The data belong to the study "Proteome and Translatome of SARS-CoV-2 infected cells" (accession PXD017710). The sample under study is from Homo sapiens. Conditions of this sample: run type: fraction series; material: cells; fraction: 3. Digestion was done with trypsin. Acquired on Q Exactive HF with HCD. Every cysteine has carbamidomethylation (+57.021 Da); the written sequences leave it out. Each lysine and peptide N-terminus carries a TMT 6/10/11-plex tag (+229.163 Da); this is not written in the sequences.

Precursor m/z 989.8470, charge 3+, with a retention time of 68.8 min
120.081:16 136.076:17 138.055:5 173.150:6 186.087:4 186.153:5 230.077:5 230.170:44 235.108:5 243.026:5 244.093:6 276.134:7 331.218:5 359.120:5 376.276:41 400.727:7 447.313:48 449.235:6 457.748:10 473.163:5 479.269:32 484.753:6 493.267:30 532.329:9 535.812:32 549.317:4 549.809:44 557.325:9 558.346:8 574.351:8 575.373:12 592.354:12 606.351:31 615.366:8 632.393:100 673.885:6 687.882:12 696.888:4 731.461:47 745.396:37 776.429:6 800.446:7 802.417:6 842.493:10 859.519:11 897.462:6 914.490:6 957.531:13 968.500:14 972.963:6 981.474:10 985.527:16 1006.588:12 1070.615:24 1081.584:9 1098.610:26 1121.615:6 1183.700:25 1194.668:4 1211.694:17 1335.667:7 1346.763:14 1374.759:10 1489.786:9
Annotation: immonium F at 120.081, immonium Y at 136.076, internal NA at 186.087, internal N[Deamidated]N at 230.077, tag ion at 230.170, internal EN at 244.093, internal FQ at 276.134, b1 at 331.218, internal NED at 359.120, y1 at 376.276, b5 2+ at 400.727, y2 at 447.313, b6-NH3 2+ at 449.235, b6 2+ at 457.748, internal N[Deamidated]NNE at 473.163, b7-NH3 2+ at 484.753, b7 2+ at 493.267, b8 2+ at 549.809, b3-NH3 at 557.325, y3-NH3 at 558.346, b3 at 574.351, y3 at 575.373, b9 2+ at 606.351, y4-NH3 at 615.366, y4 at 632.393, b10 2+ at 687.882, y5 at 731.461, b11 2+ at 745.396, b5 at 800.446, b12 2+ at 802.417, y6-NH3 at 842.493, y6 at 859.519, b6-NH3 at 897.462, b6 at 914.490, a7 at 957.531, b7-NH3 at 968.500, b15-NH3 2+ at 972.963, b15 2+ at 981.474, b7 at 985.527, y7 at 1006.588, a8 at 1070.615, b8-NH3 at 1081.584, b8 at 1098.610, y8 at 1121.615, a9 at 1183.700, b9-NH3 at 1194.668, b9 at 1211.694, a10 at 1346.763, b10 at 1374.759, b11 at 1489.786
Top hit: TSRPENAIIYN[Deamidated]NNEDFQVGQAK 99%
Mods: deamidation on N11 | Chemical formula: C123[13C]8H205N33[15N]2O43 | Theoretical neutral mass: 2966.5140 Da | Backbone bonds with an ion: 18 of 21 | Protein match: Transketolase (TKT, P29401) | Protein positions: 472-493 | Measured neutral mass: 2966.519 Da | Order not fixed by the main ion series: S2-R3, P4-E5, N13-E14